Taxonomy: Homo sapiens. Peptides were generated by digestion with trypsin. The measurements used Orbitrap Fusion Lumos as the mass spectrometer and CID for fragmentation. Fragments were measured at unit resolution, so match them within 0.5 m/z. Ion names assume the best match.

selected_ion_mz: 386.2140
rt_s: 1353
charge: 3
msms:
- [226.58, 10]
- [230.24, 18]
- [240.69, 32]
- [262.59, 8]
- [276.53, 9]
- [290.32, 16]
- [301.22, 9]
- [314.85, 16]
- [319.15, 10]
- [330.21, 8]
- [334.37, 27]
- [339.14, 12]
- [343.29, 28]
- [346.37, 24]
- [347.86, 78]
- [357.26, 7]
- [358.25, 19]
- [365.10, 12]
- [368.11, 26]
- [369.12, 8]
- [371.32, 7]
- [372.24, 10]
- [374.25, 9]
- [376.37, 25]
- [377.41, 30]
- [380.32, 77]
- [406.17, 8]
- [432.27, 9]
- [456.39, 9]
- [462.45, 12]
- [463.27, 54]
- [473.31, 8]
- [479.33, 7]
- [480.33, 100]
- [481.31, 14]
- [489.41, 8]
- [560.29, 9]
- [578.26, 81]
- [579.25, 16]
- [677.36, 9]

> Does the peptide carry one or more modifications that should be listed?
Yes, report a TMT 6/10/11-plex tag on the N-terminus.

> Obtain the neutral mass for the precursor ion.
1155.620 Da, i.e. (m/z − 1.00728) × 3.

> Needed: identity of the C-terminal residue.
Arginine (R).

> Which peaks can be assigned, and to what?
m/z 319.15: y3
m/z 406.17: y4
m/z 578.26: y6
m/z 677.36: y7
m/z 339.14: y7^2+
m/z 343.29: b1
m/z 480.33: b2
m/z 240.69: b2^2+
m/z 347.86: b4^2+
m/z 376.37: b5^2+
m/z 301.22: y3-H2O
m/z 560.29: y6-H2O
m/z 330.21: y7-H2O^2+
m/z 463.27: y5 or b7^2+
m/z 380.32: prec-H2O^3+
m/z 481.31: b2 isotope
m/z 579.25: y6 isotope

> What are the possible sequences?
[TMT6plex]-IHVDGSSGR (very high)